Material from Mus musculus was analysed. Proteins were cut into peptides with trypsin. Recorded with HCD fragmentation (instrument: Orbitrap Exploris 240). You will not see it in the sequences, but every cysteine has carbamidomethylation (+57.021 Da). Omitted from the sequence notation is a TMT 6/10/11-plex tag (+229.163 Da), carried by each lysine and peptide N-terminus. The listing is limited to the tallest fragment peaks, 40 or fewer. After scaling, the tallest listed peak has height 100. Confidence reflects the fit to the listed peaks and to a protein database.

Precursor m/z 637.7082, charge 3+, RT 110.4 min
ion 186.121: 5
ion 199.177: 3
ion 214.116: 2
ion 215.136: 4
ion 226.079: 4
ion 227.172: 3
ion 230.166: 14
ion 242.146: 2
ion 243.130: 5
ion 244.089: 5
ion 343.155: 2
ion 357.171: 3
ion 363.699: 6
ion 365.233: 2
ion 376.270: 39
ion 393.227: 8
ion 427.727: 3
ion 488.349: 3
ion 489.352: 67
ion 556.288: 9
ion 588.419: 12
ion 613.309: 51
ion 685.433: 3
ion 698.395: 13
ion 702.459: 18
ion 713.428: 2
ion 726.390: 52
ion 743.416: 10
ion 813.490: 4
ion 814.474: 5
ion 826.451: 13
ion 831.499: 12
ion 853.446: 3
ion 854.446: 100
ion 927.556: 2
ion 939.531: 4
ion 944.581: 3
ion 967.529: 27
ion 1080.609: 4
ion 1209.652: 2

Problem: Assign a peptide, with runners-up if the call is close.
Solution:
  YYGLQILENVIK 99%

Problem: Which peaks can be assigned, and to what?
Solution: 186.121 -> internal NV-CO; 199.177 -> internal IL-CO; 214.116 -> internal NV; 215.136 -> internal LE-CO; 226.079 -> internal EN-H2O; 227.172 -> internal IL; 230.166 -> tag ion; 242.146 -> internal LQ; 243.130 -> internal LE; 244.089 -> internal EN; 343.155 -> internal ENV; 357.171 -> internal LEN; 365.233 -> a1; 376.270 -> y1; 393.227 -> b1; 489.352 -> y2; 556.288 -> b2; 588.419 -> y3; 613.309 -> b3; 685.433 -> y4-NH3; 698.395 -> a4; 702.459 -> y4; 726.390 -> b4; 813.490 -> y5-H2O; 814.474 -> y5-NH3; 826.451 -> a5; 831.499 -> y5; 854.446 -> b5; 927.556 -> y6-NH3; 939.531 -> a6; 944.581 -> y6; 967.529 -> b6; 1080.609 -> b7; 1209.652 -> b8

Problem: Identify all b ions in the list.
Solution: b1, b2, b3, b4, b5, b6, b7 and b8.

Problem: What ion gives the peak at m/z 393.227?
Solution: The ion at m/z 393.227 is b1, corresponding to the first residue (Y), charge 1+.

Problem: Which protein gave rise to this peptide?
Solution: Exportin-1 (Xpo1, Q6P5F9), residues 77 to 88.

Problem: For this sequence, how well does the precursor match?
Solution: Error in ppm: -13.3 (calculated m/z 637.7167).